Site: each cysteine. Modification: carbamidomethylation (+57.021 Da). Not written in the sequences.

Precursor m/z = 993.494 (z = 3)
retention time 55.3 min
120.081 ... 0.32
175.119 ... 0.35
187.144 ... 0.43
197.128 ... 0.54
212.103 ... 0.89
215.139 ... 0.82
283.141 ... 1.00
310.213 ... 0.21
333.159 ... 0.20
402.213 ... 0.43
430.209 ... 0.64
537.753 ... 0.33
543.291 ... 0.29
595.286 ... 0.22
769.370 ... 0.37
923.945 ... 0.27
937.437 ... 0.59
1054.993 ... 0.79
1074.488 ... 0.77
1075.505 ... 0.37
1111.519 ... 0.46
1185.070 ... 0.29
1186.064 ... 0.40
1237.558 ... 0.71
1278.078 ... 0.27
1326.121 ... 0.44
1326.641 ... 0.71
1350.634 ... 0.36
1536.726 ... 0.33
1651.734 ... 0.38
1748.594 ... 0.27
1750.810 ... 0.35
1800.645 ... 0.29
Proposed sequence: ITIPNAFIGSDVVDWLYHNVEGFTDR 0.99
Modified residues: none
Molecular formula: C137H200N34O41
Cleavages seen: 14 of 25
From protein: Segment polarity protein dishevelled homolog DVL-3 (DVL3, Q92997)
Protein positions: 436-461
Species: Homo sapiens
Matched peaks: immonium F at 120.081, y1+ at 175.119, a2+ at 187.144, b2-H2O+ at 197.128, PN internal at 212.103, b2+ at 215.139, PNA internal at 283.141, b3-H2O+ at 310.213, PNAF internal at 430.209, y9++ at 537.753, PNAFI internal at 543.291, y5+ at 595.286, y8+ at 937.437, y18++ at 1054.993, y9+ at 1074.488, y19++ at 1111.519, y20++ at 1185.070, y10+ at 1237.558, y23++ at 1326.121, y11+ at 1350.634, y12+ at 1536.726, y13+ at 1651.734, y14+ at 1750.810

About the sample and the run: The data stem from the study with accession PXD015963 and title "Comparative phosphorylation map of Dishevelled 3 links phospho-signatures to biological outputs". The material is from Homo sapiens. Recorded for this sample: strain: HEK293T; material: cells, anti-FLAG immunoprecipitate (DVL3 gel band); genotype: FLAG-DVL3 overexpression; treatment: TTBK2 co-expression; extract: TiO2 phosphopeptide enrichment. Cleaved with trypsin. Which instrument and fragmentation? LTQ Orbitrap Elite and HCD.